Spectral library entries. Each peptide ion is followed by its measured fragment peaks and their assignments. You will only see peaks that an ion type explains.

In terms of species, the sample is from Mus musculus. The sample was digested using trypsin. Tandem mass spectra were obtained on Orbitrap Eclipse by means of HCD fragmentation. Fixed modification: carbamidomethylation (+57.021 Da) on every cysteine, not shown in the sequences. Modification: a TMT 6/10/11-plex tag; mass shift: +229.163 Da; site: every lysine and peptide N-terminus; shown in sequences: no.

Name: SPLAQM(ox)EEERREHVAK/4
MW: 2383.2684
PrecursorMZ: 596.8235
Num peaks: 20
110.07 168 immonium H
230.17 999 whole tag
282.18 28 internal-PLA
289.21 107 a1
317.20 394 b1
375.57 51 y7^3
376.28 307 y1
414.25 30 b2
418.58 33 y8^3
447.31 320 y2
461.59 28 y9^3
499.34 123 a3
527.34 316 b3
546.38 115 y3
580.82 104 precursor-CH4SO^4
581.07 173 precursor-CH4SO^4 13C
581.33 121 precursor-CH4SO^4 13C2
683.44 67 y4
726.43 65 b5
747.90 38 y10-NH3^2
Estimated probability: 0.99